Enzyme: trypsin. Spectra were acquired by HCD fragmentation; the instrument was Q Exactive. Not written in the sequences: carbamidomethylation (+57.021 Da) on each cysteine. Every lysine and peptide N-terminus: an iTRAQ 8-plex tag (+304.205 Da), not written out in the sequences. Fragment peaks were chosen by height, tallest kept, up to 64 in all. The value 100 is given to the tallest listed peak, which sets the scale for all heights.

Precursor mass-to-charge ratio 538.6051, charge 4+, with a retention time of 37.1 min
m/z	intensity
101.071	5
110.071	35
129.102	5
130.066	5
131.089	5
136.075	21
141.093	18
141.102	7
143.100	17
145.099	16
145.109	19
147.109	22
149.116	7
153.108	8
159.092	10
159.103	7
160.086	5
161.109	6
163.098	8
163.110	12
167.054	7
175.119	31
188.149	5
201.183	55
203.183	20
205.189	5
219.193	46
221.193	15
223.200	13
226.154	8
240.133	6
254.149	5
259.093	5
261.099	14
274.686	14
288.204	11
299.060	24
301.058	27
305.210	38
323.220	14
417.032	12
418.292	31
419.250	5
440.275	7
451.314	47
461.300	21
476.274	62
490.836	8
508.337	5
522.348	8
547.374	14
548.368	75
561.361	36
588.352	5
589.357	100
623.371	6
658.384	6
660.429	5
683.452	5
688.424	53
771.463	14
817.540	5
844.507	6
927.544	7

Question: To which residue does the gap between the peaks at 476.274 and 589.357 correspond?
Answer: The spacing comes out at 113.083. That corresponds to leucine or isoleucine (L/I), residue mass 113.084.

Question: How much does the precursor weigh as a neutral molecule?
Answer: Take the m/z, subtract 1.00728, multiply what remains by 4, and you get 2150.391 Da.

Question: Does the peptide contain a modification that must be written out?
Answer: No, nothing to report.

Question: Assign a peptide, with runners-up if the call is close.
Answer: GGGLVVGTIIKPK
Confidence: near certain

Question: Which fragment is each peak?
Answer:
274.686: y(2)^2+
305.210: whole tag
419.250: b(2)
451.314: y(1)
476.274: b(3)
490.836: y(3)^2+
547.374: y(4)^2+
548.368: y(2)
561.361: a(4)
589.357: b(4)
660.429: a(5)
688.424: b(5)
844.507: b(7)
927.544: b(8)-18

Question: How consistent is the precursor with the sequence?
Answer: From the calculated m/z, 538.6052, an error of -0.3 ppm follows.

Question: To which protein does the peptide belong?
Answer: ribulose-bisphosphate carboxylase (rbcL, U3NHZ5), residues 200 to 212 (shared; other genes: 25).

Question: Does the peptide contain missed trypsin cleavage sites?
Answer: Zero missed sites.

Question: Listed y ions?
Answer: y1, y2, y3 and y4.